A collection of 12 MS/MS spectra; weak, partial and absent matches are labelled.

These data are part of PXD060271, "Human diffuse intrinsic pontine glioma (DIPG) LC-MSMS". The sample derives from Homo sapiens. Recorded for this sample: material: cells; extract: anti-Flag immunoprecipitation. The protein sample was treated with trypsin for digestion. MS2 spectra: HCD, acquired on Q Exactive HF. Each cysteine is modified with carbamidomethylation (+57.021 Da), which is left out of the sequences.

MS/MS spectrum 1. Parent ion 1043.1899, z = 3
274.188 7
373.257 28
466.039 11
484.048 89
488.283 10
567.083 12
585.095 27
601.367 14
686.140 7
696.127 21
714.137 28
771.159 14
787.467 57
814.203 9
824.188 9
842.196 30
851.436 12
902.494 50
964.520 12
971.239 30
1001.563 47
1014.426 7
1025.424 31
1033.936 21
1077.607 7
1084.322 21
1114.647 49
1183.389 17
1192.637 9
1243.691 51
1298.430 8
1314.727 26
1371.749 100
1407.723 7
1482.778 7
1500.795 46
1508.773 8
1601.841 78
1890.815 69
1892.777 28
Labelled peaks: 851.44 y7, 964.52 y8 +I, 1077.61 y9 +I, 1192.64 y10 +D, 1407.72 y12 +SQ, 1508.77 y13 +T
Ranked matches:
* YYHGPTPIQSLQYATSQDIINSFQSIR [possible, 60%]
Precursor neutral mass: 3126.548 Da

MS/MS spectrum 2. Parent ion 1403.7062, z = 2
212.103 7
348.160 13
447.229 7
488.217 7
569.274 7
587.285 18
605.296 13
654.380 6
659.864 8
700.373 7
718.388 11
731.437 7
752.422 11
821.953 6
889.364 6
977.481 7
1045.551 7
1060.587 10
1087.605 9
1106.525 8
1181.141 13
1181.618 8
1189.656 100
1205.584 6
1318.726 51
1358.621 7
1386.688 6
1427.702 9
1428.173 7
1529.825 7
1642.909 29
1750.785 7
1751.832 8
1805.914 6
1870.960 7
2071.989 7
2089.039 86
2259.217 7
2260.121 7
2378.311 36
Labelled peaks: 731.44 y6, 1087.61 y9 +QEV, 1529.83 y13, 1805.91 y15 +FE, 2089.04 y18 +PAD, 348.16 b3 +SLM[Oxidation], 447.23 b4 +V, 605.30 b6 +TG, 718.39 b7 +I, 2071.99 y18-NH3, 587.29 b6-H2O, 700.37 b7-H2O
Ranked matches:
* SLM[Oxidation]VTGIPADFEEAEIQEVLQETLK [probable, 90%]
Mods: oxidation on M3 | Elemental formula: C123H200N28O44S | Organism: Homo sapiens | Precursor neutral mass: 2805.398 Da

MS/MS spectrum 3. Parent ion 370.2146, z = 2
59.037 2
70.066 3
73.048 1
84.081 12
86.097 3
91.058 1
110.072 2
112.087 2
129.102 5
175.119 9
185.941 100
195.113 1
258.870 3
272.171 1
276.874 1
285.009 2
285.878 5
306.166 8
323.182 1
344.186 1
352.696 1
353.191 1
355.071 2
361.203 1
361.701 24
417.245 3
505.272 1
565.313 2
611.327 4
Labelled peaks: 175.12 y1 +R, 272.17 y2 +P, 611.33 y7, 306.17 y7++, 565.31 b7, 361.70 precursor-NH3++, 70.07 imm P, 84.08 imm K-NH3, 112.09 imm R-NH3
Ranked matches:
* KGPGAGPR [probable, 90%]
Mods: none | Elemental formula: C31H54N12O9 | Organism: Homo sapiens | Precursor neutral mass: 738.415 Da

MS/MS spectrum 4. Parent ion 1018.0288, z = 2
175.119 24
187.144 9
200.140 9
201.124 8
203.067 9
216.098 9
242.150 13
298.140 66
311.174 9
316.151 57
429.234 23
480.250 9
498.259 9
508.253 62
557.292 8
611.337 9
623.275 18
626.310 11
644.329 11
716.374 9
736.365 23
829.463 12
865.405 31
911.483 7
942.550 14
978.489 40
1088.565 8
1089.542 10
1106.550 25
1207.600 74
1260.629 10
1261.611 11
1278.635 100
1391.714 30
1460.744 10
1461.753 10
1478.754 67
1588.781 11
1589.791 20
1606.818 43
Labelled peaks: 175.12 y1 +R, 508.25 y4 +GFE, 623.28 y5 +D, 736.37 y6 +L, 865.41 y7 +E, 978.49 y8 +L, 1106.55 y9 +Q, 1207.60 y10 +T, 1278.64 y11 +A, 1391.71 y12 +L, 1478.75 y13 +S, 1606.82 y14 +Q, 203.07 b2 +DS, 316.15 b3 +L, 429.23 b4 +I, 557.29 b5 +Q, 644.33 b6 +S, 1260.63 y11-H2O, 1261.61 y11-NH3, 1460.74 y13-H2O, 1589.79 y14-NH3, 298.14 b3-H2O, 626.31 b6-H2O, 911.48 b9-H2O, 201.12 internal SL, 216.10 internal QS, 242.15 internal IQ, 1461.75 y13-H2O isotope
Ranked matches:
* DSLIQSLATQLELDGFER [confident, 99%]
Mods: none | Elemental formula: C88H143N23O32 | Organism: Homo sapiens | Precursor neutral mass: 2034.043 Da

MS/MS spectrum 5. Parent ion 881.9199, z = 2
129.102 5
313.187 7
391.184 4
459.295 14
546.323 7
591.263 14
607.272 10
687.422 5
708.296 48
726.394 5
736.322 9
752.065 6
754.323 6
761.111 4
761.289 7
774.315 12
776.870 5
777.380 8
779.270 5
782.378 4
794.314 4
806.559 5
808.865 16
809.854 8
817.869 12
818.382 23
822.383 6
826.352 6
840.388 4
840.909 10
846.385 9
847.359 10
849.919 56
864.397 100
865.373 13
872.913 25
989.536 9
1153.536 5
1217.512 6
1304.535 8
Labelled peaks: 459.30 y4, 546.32 y5 +S, 989.54 y9, 774.32 b6, 1217.51 b10, 1304.54 b11 +S, 808.87 b14++ +PSK, 129.10 y1-H2O, 849.92 precursor-CH4SO++, 872.91 precursor-H2O++
Ranked matches:
* RPM[Oxidation]EEDGEEKSPSKK [probable, 90%]
Mods: oxidation on M3 | Elemental formula: C71H119N21O29S | Organism: Homo sapiens | Precursor neutral mass: 1761.825 Da

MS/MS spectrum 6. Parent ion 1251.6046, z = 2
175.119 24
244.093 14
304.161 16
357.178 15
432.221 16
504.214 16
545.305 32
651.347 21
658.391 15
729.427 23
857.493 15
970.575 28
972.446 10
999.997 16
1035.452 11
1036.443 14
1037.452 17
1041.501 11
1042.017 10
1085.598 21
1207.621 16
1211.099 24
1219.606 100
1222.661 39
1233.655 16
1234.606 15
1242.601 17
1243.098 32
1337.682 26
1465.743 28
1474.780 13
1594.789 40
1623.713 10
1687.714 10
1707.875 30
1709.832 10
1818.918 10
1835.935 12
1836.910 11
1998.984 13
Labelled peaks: 175.12 y1 +R, 304.16 y2 +E, 432.22 y3 +Q, 545.31 y4 +L, 658.39 y5 +I, 729.43 y6 +A, 857.49 y7 +Q, 970.58 y8 +L, 1085.60 y9 +D, 1222.66 y10 +H, 1337.68 y11 +D, 1465.74 y12 +Q, 1594.79 y13 +E, 1707.88 y14 +L, 1835.94 y15 +Q, 1998.98 y16 +Y, 1000.00 y16++, 244.09 b2 +NE, 357.18 b3 +L, 504.21 b4 +M[Oxidation], 1818.92 y15-NH3, 1219.61 precursor-CH4SO++, 1242.60 precursor-H2O++, 1243.10 precursor-NH3++
Ranked matches:
* NELM[Oxidation]YQLEQDHDLQAILQER [confident, 99%]
Mods: oxidation on M4 | Elemental formula: C106H168N30O38S | Organism: Homo sapiens | Precursor neutral mass: 2501.195 Da

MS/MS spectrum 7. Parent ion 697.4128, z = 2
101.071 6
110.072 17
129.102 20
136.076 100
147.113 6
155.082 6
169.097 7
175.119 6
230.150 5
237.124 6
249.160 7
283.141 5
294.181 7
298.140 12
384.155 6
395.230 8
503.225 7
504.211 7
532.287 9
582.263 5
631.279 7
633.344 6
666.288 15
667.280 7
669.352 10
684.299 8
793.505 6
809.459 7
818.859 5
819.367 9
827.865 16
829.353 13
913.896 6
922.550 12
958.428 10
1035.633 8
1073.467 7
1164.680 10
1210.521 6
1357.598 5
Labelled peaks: 175.12 y1 +R, 793.51 y7, 922.55 y8 +E, 1035.63 y9 +I, 1164.68 y10 +E, 230.15 b2 +TK, 110.07 imm H
Ranked matches:
* TKEIEAIHAILR [probable, 90%]
Mods: none | Elemental formula: C62H108N18O18 | Organism: Homo sapiens | Precursor neutral mass: 1392.811 Da

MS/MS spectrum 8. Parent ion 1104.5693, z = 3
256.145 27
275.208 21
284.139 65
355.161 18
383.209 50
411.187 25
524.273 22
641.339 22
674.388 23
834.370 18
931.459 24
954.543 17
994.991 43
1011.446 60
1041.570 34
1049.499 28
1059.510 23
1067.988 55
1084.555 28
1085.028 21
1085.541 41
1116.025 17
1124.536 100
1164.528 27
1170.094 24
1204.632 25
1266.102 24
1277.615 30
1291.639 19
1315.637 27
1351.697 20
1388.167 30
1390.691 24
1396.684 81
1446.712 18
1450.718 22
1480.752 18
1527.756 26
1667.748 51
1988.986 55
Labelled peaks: 641.34 y5, 954.54 y8 +SLI, 1041.57 y9 +S, 1204.63 y10 +Y, 1351.70 y11 +F, 1480.75 y12 +E, 1988.99 y17, 994.99 y17++
Ranked matches:
* ILWSFGTLNYKPPNAEEFYSSLISEIHR [probable, 90%]
Mods: none | Elemental formula: C155H227N37O44 | Organism: Homo sapiens | Precursor neutral mass: 3310.686 Da

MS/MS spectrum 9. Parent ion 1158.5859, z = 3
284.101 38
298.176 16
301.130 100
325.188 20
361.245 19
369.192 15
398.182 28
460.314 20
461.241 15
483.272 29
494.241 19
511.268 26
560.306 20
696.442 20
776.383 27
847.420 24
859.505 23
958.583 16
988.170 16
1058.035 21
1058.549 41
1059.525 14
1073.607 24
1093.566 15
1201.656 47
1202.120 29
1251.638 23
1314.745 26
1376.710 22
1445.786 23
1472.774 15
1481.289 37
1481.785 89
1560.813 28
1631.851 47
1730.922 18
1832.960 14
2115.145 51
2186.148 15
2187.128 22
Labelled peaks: 361.25 y3 +TLK, 460.31 y4 +V, 696.44 y6 +HV, 859.51 y7 +Y, 958.58 y8 +V, 1073.61 y9 +D, 1201.66 y10 +Q, 1314.75 y11 +L, 1445.79 y12 +M, 1560.81 y13 +D, 1631.85 y14 +A, 1730.92 y15 +V, 1093.57 y20++, 1058.55 y29+++, 301.13 b2 +WN, 398.18 b3 +P, 284.10 b2-NH3
Ranked matches:
* WNPVP[Oxidation]LSYVTDAPDATVADMLQDVYHVVTLK [probable, 85%]
* WNP[Oxidation]VPLSYVTDAPDATVADMLQDVYHVVTLK [unlikely, 15%]
Mods: oxidation on P5 | Elemental formula: C158H241N37O49S | Organism: Homo sapiens | Precursor neutral mass: 3472.736 Da

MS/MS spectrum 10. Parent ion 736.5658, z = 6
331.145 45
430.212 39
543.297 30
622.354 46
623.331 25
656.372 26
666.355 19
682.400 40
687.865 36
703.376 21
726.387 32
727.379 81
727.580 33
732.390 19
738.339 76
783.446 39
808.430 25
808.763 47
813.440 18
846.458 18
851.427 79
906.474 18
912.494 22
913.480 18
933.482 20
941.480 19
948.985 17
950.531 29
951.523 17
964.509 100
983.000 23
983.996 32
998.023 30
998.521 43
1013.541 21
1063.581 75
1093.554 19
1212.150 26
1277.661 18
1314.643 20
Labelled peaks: 622.35 y5, 950.53 y8 +SQL, 1277.66 y34+++, 941.48 b18++, 998.02 b19++ +L, 703.38 b20+++ +L, 732.39 b21+++ +S, 1212.15 b23++ +LD, 808.43 b23+++, 846.46 y7-NH3, 808.76 b23+++ isotope, 998.52 b19++ isotope
Ranked matches:
* LSNLVGKPSENHPLHNSGLLSLDPVQDKTPLYSQLLQAYK [possible, 60%]
Precursor neutral mass: 4413.351 Da

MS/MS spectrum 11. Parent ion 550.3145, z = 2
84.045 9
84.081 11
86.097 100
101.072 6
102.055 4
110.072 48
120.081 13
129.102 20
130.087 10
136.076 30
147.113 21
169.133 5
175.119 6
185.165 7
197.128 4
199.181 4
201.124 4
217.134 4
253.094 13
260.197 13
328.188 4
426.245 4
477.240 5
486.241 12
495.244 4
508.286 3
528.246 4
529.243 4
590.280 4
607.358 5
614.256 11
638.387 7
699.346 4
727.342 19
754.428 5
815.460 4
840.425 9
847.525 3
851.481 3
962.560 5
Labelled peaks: 147.11 y1 +K, 260.20 y2 +I, 847.53 y7, 962.56 y8 +D, 253.09 b2 +HD, 614.26 b5 +FVD, 727.34 b6 +L, 840.43 b7 +I, 129.10 y1-H2O, 130.09 y1-NH3, 699.35 a6, 328.19 internal VDL, 84.08 imm K-NH3, 86.10 imm L/I, 110.07 imm H, 120.08 imm F
Ranked matches:
* HDFVDLIIK [confident, 99%]
Mods: none | Elemental formula: C52H82N12O14 | Organism: Homo sapiens | Precursor neutral mass: 1098.614 Da

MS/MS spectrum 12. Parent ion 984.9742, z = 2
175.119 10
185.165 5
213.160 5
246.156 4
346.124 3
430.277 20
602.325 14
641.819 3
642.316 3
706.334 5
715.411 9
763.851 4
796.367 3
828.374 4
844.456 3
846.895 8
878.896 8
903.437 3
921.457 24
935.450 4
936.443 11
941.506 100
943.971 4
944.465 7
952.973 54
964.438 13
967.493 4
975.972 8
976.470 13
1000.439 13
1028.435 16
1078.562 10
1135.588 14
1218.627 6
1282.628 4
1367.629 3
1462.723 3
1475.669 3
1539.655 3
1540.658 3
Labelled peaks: 175.12 y1 +R, 246.16 y2 +A, 430.28 y4 +AI, 602.33 y6 +GD, 715.41 y7 +I, 844.46 y8 +E, 941.51 y9 +P, 1078.56 y10 +H, 1135.59 y11 +G, 1282.63 y12 +M[Oxidation], 641.82 y12++, 706.33 y13++ +E, 763.85 y14++ +D, 828.37 y15++ +E, 878.90 y16++ +T, 935.45 y17++ +L, 213.16 b2 +VL, 1028.44 b9, 1367.63 b12 +PEI, 1539.66 b14 +GD, 1218.63 y12-CH4SO, 796.37 y15-CH4SO++, 846.90 y16-CH4SO++, 903.44 y17-CH4SO++, 964.44 b9-CH4SO, 1475.67 b14-CH4SO, 185.17 a2, 1000.44 a9, 952.97 precursor-CH4SO++, 975.97 precursor-H2O++, 976.47 precursor-NH3++, 346.12 internal TED, 642.32 y12++ isotope, 1540.66 b14 isotope
Ranked matches:
* VLTEDEM[Oxidation]GHPEIGDAIAR [confident, 99%]
Mods: oxidation on M7 | Elemental formula: C82H133N23O31S | Organism: Homo sapiens | Precursor neutral mass: 1967.934 Da